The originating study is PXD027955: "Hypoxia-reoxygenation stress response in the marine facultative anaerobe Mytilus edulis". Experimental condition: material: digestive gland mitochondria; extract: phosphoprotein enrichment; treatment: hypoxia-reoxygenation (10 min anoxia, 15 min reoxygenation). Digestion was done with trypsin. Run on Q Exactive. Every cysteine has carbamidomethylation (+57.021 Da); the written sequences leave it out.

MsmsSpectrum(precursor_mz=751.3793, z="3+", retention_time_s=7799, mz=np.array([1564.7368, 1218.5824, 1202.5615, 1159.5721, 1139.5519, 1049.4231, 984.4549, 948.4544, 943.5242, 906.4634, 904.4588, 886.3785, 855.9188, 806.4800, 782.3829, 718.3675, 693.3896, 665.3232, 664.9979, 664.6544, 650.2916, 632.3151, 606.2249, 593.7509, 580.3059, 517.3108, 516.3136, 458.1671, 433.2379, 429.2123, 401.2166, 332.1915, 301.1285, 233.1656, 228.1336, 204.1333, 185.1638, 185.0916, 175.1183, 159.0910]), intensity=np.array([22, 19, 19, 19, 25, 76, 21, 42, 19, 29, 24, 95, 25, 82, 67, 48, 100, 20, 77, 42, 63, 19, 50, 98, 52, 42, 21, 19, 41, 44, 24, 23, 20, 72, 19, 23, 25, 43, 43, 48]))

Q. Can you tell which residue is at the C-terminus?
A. Lysine (K)

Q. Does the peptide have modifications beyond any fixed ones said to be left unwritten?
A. No, nothing to report.

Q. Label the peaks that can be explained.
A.
mz,ion
204.1333,y2
233.1656,a2
332.1915,y3
429.2123,int PPSF
433.2379,y4
458.1671,int PNMD
580.3059,y5
664.6544,y17^3+
693.3896,y6
782.3829,y13^2+
806.4800,y7
855.9188,y14^2+
943.5242,y8

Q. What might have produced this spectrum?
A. FIPPSFPNMDYHLIFTQGK, confident